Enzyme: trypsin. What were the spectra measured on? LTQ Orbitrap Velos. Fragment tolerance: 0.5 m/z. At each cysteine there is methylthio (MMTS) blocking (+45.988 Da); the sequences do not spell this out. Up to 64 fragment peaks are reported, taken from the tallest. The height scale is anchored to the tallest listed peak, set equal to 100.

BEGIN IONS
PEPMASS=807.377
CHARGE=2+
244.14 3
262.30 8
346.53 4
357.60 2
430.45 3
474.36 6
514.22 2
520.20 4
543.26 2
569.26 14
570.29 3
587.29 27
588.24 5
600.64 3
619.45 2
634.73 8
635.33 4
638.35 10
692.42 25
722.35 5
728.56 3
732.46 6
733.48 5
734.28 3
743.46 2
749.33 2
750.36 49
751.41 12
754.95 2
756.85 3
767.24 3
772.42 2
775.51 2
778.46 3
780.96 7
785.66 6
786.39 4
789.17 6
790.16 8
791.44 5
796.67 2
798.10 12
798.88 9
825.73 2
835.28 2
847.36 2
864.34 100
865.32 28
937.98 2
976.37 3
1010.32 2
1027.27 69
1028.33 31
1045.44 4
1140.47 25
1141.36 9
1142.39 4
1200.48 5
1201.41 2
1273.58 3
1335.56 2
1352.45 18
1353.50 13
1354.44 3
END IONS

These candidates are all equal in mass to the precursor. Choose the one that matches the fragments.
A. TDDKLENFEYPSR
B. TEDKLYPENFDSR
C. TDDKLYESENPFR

Answer: B
The matched b and y ions number 4 for A, 19 for B and 3 for C.

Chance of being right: 0.99
Fragment matches: y2-H2O+ at 244.14 | y2+ at 262.30 | b4+ at 474.36 | y8++ at 514.22 | b5-H2O+ at 569.26 | b5+ at 587.29 | b5+ iso1 at 588.24 | y10++ at 634.73 | y5+ at 638.35 | y11++ at 692.42 | a6+ at 722.35 | b6-H2O+ at 732.46 | y6-H2O+ at 749.33 | b6+ at 750.36 | b6+ iso1 at 751.41 | y12++ at 756.85 | y6+ at 767.24 | precursor-H2O++ at 798.10 | y7+ at 864.34 | y7+ iso1 at 865.32 | b8+ at 976.37 | y8-NH3+ at 1010.32 | y8+ at 1027.27 | y8+ iso1 at 1028.33 | y9+ at 1140.47 | y9+ iso1 at 1141.36 | b11-NH3+ at 1335.56 | b11+ at 1352.45 | b11+ iso1 at 1353.50